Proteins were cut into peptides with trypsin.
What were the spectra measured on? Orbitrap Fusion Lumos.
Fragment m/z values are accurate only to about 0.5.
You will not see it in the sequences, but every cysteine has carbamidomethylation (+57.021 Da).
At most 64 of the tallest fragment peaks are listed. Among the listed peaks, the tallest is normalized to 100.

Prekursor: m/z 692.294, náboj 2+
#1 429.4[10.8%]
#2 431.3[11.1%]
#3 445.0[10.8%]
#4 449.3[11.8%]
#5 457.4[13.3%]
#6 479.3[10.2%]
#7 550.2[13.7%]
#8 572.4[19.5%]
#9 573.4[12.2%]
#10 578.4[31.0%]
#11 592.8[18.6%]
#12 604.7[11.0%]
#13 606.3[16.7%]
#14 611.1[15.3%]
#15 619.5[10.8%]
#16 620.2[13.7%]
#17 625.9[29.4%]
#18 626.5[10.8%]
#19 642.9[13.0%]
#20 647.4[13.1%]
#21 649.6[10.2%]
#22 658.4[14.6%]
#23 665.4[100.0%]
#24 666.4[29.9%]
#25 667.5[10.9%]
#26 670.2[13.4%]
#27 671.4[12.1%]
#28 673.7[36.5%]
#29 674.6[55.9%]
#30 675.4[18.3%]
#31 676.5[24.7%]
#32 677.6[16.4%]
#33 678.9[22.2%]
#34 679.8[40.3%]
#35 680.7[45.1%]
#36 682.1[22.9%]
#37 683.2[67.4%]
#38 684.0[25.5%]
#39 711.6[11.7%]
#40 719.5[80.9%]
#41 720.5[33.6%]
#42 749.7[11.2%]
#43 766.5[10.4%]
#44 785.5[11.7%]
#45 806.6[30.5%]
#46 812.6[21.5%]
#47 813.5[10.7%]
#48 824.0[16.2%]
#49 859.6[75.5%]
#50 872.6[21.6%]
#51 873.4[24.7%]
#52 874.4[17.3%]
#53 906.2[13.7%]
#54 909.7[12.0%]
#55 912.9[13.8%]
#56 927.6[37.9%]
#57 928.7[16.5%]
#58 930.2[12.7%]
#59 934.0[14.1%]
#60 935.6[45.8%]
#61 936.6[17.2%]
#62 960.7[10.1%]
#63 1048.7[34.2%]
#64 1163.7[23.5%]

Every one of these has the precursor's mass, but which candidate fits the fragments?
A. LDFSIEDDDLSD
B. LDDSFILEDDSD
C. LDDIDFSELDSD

Answer: C, LDDIDFSELDSD. b and y ions matched in the spectrum: 4 for A, 5 for B and 12 for C.

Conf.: 99%
Fragment ions: 449.3 y4, 578.4 y5, 665.4 y6, 812.6 y7, 927.6 y8, 457.4 b4, 572.4 b5, 719.5 b6, 806.6 b7, 935.6 b8, 1048.7 b9, 1163.7 b10, 431.3 y4-H2O, 647.4 y6-H2O, 429.4 a4, 683.2 precursor-H2O^2+, 666.4 y6 isotope, 720.5 b6 isotope, 813.5 y7 isotope, 928.7 y8 isotope, 936.6 b8 isotope